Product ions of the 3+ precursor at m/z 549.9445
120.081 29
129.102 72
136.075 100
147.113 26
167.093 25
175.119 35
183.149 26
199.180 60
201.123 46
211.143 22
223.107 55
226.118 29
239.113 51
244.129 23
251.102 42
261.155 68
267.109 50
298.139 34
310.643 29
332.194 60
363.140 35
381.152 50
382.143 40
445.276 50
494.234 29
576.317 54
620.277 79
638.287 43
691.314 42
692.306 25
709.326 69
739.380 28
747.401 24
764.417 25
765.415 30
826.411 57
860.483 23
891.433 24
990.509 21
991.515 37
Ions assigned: y1 +K (147.113) | y2 +N (261.155) | y3 +A (332.194) | y4 +L (445.276) | y5 +M (576.317) | y6 +Y (739.380) | y7 +S (826.411) | b2 +HE (267.109) | b3 +N (381.152) | b4 +L (494.234) | b6 +GS (638.287) | b7 +A (709.326) | y1-H2O (129.102) | y2-NH3 (244.129) | b3-H2O (363.140) | b6-H2O (620.277) | b6-H2O++ (310.643) | b7-H2O (691.314) | b9-H2O (891.433) | a2 (239.113) | int(LS) (201.123) | int(SY-CO) (223.107) | int(SY) (251.102) | int(SYM) (382.143) | imm. Y (136.075)
Best match: HENLGSALSYMLANK 0.99
PTMs: none | Calculated mass: 1646.8086 Da | Intensity explained: 73% | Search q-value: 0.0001 | Protein: Serine acetyltransferase (cysE, P0A9D6) | Position in protein: 38-52 | Precursor neutral mass: 1646.812 Da | Stretches of unproven order: H1-E2, G5-S6

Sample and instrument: Organism: Escherichia coli. The digestion used trypsin. Mass spectrometer Q Exactive, fragmentation HCD.